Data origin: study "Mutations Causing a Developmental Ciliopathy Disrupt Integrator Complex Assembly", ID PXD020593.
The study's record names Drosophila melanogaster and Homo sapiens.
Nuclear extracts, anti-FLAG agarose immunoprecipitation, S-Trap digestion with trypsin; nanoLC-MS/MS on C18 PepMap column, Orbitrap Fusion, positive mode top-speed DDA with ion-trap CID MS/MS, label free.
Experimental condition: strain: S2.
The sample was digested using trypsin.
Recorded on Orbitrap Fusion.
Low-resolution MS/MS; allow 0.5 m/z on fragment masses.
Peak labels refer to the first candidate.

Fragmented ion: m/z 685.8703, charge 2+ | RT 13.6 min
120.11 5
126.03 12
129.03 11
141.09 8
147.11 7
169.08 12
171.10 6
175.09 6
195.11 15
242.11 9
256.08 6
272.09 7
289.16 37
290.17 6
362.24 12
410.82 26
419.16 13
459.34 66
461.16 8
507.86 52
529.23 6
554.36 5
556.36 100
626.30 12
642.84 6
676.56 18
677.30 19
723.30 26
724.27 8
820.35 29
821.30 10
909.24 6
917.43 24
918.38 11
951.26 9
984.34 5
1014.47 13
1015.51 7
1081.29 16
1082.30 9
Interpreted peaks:
mz,ion
556.36,y11++
459.34,y9++
507.86,y10++
820.35,y8+
410.82,y8++
723.30,y7+
917.43,y9+
676.56,precursor-H2O++
1014.47,y10+
362.24,y7++
626.30,y6+
918.38,y9+ iso1
129.03,y1-H2O+
821.30,y8+ iso1
242.11,b3-H2O+
724.27,y7+ iso1
1015.51,y10+ iso1
147.11,y1+
529.23,y5+
171.10,b2-H2O+
ID: TSAPPPPPPPPSTK
Match confidence: 99%
Mods: none | Calculated monoisotopic mass: 1369.7242 Da | Mass error: +1.4 ppm | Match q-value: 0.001 | Taxon: Drosophila melanogaster | Precursor neutral mass: 1369.726 Da